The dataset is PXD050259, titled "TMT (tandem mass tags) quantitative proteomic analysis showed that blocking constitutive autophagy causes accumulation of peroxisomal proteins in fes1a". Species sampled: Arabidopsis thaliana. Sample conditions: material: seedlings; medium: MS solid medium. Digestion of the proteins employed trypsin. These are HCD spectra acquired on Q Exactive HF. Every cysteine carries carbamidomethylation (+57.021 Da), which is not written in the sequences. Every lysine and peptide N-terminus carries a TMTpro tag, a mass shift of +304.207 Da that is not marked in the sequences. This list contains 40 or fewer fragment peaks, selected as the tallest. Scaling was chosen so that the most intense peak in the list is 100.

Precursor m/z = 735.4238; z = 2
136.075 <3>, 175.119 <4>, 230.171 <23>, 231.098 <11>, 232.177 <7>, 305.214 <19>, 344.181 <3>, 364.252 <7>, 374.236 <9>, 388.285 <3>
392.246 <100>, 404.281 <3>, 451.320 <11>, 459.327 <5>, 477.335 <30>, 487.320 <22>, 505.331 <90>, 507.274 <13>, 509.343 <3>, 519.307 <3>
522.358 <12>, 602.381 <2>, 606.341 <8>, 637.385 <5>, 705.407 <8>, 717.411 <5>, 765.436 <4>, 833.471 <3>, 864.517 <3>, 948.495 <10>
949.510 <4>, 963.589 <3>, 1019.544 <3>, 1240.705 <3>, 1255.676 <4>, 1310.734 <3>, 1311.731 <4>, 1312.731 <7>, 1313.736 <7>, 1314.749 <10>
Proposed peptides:
- SDVVQDAK (0.99)
Mods: only the fixed ones
Formula: C51[13C]14H110N12[15N]4O21
Monoisotopic mass: 1468.8383 Da
Mass error: -3.5 ppm
Observed mass: 1468.833 Da
Order taken from the database: none
Annotation: b1 (392.246), y2-NH3 (505.331), intact tag (305.214), b2 (507.274), y2 (522.358), y1 (451.320), b6 (948.495), b4 (705.407), b3 (606.341), a1 (364.252), y3 (637.385), y4 (765.436), b7 (1019.544), y5 (864.517), b5 (833.471), y6 (963.589)